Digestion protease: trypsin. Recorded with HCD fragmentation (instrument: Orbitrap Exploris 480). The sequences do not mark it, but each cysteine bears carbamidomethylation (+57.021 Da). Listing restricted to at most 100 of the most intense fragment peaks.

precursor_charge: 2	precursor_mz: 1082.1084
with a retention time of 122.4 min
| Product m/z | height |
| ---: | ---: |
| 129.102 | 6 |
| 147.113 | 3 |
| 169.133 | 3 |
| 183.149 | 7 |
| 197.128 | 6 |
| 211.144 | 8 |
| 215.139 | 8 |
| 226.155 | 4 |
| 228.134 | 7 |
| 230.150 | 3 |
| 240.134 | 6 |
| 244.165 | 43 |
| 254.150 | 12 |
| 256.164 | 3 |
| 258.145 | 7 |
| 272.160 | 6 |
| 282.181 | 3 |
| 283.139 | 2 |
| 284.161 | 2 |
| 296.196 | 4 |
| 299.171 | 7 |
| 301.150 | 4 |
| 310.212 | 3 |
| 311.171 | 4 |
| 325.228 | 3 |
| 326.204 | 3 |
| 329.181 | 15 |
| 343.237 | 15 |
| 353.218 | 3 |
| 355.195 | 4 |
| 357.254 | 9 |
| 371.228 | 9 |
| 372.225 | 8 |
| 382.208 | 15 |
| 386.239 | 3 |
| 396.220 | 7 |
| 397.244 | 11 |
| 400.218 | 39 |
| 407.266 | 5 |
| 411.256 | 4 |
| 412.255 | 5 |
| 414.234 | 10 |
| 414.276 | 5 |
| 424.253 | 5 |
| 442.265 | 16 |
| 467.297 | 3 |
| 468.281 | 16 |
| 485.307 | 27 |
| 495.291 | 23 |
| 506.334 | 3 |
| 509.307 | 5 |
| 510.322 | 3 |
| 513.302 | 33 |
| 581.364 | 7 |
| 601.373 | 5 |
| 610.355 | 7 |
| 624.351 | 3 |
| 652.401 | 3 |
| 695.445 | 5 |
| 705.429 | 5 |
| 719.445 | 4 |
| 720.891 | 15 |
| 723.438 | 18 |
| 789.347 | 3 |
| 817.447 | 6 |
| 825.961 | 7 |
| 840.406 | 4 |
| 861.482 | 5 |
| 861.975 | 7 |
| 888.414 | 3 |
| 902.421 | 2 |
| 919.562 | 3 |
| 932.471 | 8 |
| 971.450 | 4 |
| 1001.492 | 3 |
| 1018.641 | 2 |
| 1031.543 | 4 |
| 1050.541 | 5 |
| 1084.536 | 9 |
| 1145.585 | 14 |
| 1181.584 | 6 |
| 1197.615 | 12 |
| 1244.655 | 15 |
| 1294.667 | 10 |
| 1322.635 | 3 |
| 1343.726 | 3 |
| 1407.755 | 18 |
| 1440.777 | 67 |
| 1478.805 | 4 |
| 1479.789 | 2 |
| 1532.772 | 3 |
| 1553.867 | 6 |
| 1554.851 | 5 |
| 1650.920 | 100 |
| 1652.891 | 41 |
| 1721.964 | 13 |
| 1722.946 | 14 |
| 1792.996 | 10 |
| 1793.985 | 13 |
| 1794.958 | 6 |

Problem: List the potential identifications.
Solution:
- LTGVAAPLPVVNVDTDMIIPK | near certain, 99%

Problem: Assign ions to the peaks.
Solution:
  1650.920 y_15
  1440.777 y_13
  244.165 y_2
  513.302 b_6
  485.307 a_6
  495.291 b_6-H2O
  723.438 b_8
  442.265 b_5
  329.181 TGVA internal
  1244.655 y_11
  720.891 y_13 2+
  1145.585 y_10
  1721.964 y_16
  1793.985 y_17 isotope
  254.150 b_3-H2O
  1792.996 y_17
  371.228 b_4
  932.471 y_8
  211.144 PL internal
  215.139 b_2
  258.145 TGV internal
  610.355 b_7
  183.149 PL-CO internal
  228.134 GVA internal
  825.961 y_15 2+
  299.171 GVAA internal
  129.102 y_1-H2O
  197.128 b_2-H2O
  1553.867 y_14
  272.160 b_3
  817.447 y_7
  240.134 AAP internal
  407.266 PLPV internal
  412.255 VVNV internal
  705.429 b_8-H2O
  861.482 y_16 2+
  601.373 y_5
  509.307 PVVNV internal
  695.445 a_8
  424.253 b_5-H2O
  296.196 PVV internal
  226.155 y_2-H2O
  1031.543 y_9
  919.562 b_10
  353.218 b_4-H2O
  310.212 LPV internal
  506.334 PLPVV internal
  1343.726 y_12
  147.113 y_1
  282.181 APL internal

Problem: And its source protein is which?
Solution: 3-isopropylmalate dehydratase small subunit (leuD, Q1MA52, Rhizobium johnstonii), residues 7 to 27 (other genes whose proteins hold it: 1).

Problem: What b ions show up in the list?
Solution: b2, b3, b4, b5, b6, b7, b8 and b10.

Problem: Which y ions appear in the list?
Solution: y1, y2, y5, y7, y8, y9, y10, y11, y12, y13, y14, y15, y16 and y17.

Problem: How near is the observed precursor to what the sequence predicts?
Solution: Against the calculated m/z of 1082.1083, the error is +0.1 ppm.